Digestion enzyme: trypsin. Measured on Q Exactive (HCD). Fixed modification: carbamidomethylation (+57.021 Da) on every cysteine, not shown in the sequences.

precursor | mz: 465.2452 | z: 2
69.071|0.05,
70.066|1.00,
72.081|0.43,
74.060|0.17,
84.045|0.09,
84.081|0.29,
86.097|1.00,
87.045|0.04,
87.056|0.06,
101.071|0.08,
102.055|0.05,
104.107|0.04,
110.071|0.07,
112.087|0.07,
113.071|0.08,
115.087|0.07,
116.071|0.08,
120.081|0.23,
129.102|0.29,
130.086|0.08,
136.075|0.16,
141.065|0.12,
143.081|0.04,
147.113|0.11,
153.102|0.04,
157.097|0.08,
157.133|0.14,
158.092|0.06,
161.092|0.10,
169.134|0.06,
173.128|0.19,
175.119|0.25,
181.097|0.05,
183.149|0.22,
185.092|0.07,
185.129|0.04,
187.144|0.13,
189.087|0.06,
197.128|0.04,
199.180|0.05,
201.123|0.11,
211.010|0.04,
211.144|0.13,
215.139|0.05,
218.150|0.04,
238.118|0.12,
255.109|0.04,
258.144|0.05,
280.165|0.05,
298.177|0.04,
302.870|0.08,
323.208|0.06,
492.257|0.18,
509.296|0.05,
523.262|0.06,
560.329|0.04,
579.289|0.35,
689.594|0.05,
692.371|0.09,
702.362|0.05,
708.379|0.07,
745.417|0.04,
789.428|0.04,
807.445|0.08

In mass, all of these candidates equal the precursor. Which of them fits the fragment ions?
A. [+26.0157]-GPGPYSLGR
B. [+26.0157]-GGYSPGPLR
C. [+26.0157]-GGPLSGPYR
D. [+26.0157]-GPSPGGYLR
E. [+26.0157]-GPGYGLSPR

Candidate C.

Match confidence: 85%
Peaks accounted for: 175.119 is y1 | 492.257 is y4 | 579.289 is y5 | 692.371 is y6 | 789.428 is y7 | 84.045 is b1 | 141.065 is b2 | 238.118 is b3 | 158.092 is y1-NH3 | 113.071 is a2 | 173.128 is LS-CO internal | 183.149 is PL-CO internal | 201.123 is LS internal | 211.144 is PL internal | 258.144 is LSG internal | 280.165 is PLS-H2O internal | 298.177 is PLS internal | 70.066 is P immonium | 86.097 is L/I immonium | 112.087 is R-NH3 immonium | 136.075 is Y immonium